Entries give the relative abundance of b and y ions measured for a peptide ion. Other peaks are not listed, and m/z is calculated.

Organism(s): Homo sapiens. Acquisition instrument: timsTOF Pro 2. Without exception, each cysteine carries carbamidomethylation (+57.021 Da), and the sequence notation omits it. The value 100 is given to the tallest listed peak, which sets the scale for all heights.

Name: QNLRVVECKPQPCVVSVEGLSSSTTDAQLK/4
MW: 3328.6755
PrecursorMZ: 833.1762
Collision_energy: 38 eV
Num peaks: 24
459.293 56 y4
519.259 100 y10^2
574.320 38 y5
604.312 72 y12^2
668.833 80 y13^2
675.367 57 y6
776.415 64 y7
839.473 70 b7
854.935 54 b14^2
863.447 55 y8
904.469 78 b15^2
947.985 59 b16^2
950.479 53 y9
989.494 50 y19^2
997.519 75 b17^2
999.504 41 b8
1037.511 39 y10
1053.523 52 y20^2
1062.040 75 b18^2
1090.551 35 b19^2
1147.093 50 b20^2
1150.595 6 y11
1190.609 21 b21^2
1609.794 6 b13

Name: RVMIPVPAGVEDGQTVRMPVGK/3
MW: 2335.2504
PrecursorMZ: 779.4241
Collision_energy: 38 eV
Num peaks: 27
400.255 52 y4
500.301 37 b4
508.289 65 y9^2
531.296 58 y5
536.800 88 y10^2
594.314 52 y11^2
658.835 60 y12^2
687.397 44 y6
696.423 100 b6
708.369 90 y13^2
736.880 80 y14^2
793.475 60 b7
820.925 63 y16^2
864.512 34 b8
870.459 37 y17^2
887.513 75 y8
903.488 56 b17^2
921.534 56 b9
969.008 59 b18^2
1020.602 39 b10
1067.069 66 b20^2
1072.593 78 y10
1095.580 52 b21^2
1187.620 46 y11
1264.672 27 b12
1316.663 31 y12
1449.752 33 b14

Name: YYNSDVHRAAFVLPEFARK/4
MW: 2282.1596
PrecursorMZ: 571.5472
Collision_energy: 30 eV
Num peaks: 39
261.163 7 y4^2
327.134 11 b2
374.211 50 y6^2
374.251 1 y3
430.753 17 y7^2
441.177 6 b3
480.287 5 y8^2
518.236 5 b8^2
521.319 29 y4
528.209 3 b4
553.754 9 b9^2
589.273 50 b10^2
589.340 1 y10^2
643.236 5 b5
650.362 25 y5
662.807 52 b11^2
702.909 6 y12^2
712.341 20 b12^2
742.304 4 b6
747.415 100 y6
768.883 9 b13^2
771.439 8 y13^2
820.973 11 y14^2
860.499 15 y7
878.486 3 y15^2
879.363 4 b7
881.931 9 b15^2
922.002 9 y16^2
955.465 2 b16^2
959.567 9 y8
979.024 8 y17^2
1035.464 1 b8
1106.501 4 b9
1106.636 4 y9
1177.538 6 b10
1177.673 1 y10
1324.607 5 b11
1423.675 2 b12
1536.759 4 b13

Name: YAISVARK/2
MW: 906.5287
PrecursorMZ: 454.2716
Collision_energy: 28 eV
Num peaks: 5
374.251 100 y3
473.319 68 y4
560.352 60 y5
673.436 88 y6
744.473 38 y7

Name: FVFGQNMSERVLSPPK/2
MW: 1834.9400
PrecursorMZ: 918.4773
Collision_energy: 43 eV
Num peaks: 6
341.218 100 y3
428.250 93 y4
796.504 42 y7
824.376 54 b7
1257.662 43 y11
1495.736 62 b13